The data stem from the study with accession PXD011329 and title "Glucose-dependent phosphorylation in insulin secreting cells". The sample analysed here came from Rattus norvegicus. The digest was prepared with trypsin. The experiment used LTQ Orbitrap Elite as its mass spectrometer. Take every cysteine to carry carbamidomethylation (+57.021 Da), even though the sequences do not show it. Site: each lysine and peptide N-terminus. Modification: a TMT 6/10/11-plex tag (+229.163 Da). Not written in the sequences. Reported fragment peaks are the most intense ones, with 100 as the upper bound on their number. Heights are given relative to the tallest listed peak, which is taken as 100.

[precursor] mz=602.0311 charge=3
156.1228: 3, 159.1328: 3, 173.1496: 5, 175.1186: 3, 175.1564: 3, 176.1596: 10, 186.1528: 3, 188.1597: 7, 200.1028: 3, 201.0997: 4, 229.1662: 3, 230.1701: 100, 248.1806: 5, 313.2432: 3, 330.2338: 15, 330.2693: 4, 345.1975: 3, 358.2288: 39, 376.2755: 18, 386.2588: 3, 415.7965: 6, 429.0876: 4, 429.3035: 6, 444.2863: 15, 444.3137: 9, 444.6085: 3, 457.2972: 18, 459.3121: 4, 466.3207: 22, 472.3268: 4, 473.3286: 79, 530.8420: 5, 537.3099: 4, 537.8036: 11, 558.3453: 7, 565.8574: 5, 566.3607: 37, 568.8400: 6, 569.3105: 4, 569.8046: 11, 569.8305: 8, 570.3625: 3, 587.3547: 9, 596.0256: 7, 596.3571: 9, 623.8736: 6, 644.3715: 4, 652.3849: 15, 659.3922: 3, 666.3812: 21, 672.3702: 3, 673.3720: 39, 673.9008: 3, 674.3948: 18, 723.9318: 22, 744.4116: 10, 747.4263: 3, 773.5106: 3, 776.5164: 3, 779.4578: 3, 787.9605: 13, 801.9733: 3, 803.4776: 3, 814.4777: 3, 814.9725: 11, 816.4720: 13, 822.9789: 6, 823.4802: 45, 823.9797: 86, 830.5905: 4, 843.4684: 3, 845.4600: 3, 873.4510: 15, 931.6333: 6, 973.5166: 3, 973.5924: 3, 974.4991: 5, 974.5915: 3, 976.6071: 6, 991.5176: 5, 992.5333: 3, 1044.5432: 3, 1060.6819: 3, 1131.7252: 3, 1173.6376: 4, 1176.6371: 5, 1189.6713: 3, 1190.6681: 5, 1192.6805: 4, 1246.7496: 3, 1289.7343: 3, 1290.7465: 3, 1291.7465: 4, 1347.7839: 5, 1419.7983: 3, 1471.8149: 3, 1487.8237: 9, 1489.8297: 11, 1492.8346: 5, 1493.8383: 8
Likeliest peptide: QVTDAETKPK - very strong, 99%
Modified residues: only the fixed ones; Formula: C71[13C]12H141N16[15N]3O24; Theoretical neutral mass: 1803.0710 Da; Explained intensity: 52%; Backbone bonds with an ion: 9 of 9; Observed mass: 1803.071 Da
Assigned peaks: 230.1701 -> intact tag; 473.3286 -> y2; 673.3720 -> b4; 358.2288 -> b1; 566.3607 -> y6++; 723.9318 -> y9++; 466.3207 -> y4++; 666.3812 -> b8++; 457.2972 -> b2; 376.2755 -> y1; 674.3948 -> y8++; 330.2338 -> a1; 873.4510 -> b6; 744.4116 -> b5; 596.3571 -> p-NH3+++; 596.0256 -> p-H2O+++; 558.3453 -> b3; 415.7965 -> y3++; 623.8736 -> y7++; 429.3035 -> a2; 931.6333 -> y4; 1347.7839 -> y8; 530.8420 -> y5++; 974.4991 -> b7; 459.3121 -> int(TK); 830.5905 -> y3; 845.4600 -> a6; 659.3922 -> int(AETK); 1060.6819 -> y5; 1246.7496 -> y7